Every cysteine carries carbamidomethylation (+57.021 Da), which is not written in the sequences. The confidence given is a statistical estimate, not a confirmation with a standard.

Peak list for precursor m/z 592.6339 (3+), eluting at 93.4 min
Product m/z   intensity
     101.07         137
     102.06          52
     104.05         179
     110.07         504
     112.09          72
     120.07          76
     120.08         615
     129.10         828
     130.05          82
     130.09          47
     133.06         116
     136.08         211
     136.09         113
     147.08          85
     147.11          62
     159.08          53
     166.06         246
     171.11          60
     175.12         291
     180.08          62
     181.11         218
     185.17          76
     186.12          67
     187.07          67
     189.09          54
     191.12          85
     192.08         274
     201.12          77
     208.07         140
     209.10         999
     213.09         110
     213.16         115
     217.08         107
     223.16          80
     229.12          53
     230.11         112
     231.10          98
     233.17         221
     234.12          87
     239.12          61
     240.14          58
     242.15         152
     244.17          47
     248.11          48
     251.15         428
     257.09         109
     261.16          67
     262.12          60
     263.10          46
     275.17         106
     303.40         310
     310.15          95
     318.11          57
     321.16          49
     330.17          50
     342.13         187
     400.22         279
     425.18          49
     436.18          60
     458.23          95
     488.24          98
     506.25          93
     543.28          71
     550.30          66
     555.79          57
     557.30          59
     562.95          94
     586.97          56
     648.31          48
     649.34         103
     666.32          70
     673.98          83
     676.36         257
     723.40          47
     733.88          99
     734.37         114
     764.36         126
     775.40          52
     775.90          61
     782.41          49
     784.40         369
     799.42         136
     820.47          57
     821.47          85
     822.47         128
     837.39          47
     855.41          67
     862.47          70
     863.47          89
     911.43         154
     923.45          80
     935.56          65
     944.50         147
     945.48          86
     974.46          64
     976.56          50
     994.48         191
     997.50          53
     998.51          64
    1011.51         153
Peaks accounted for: 175.12 (y1 +R), 799.42 (y6), 400.22 (y6^2+), 1011.51 (y8 +PD), 506.25 (y8^2+), 555.79 (y9^2+ +V), 676.36 (y11^2+ +LQ), 733.88 (y12^2+ +D), 784.40 (y13^2+ +T), 209.10 (b2 +AH), 310.15 (b3 +T), 425.18 (b4 +D), 666.32 (b6 +LQ), 782.41 (y6-17), 994.48 (y8-17), 775.40 (y13-18^2+), 648.31 (b6-18), 181.11 (a2), 330.17 (int. TDL), 458.23 (int. TDLQ), 101.07 (imm Q), 110.07 (imm H), 112.09 (imm R-17), 120.08 (imm F), 136.08 (imm Y), 734.37 (y12^2+ isotope), 775.90 (y13-18^2+ isotope)
Sequences that fit:
1. AHTDLQVPDFSAYRR (prob. 99%)
Modified residues: none; Chemical formula: C78H118N24O24; Theoretical neutral mass: 1774.8751 Da; Precursor error: +2.7 ppm; Matched intensity: 41%; Bonds covered: 7 of 14; Specificity: one end was not made by the enzyme

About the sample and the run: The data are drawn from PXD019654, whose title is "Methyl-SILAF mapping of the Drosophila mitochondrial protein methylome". The sample was taken from Drosophila melanogaster. The digestion used trypsin. These are HCD spectra.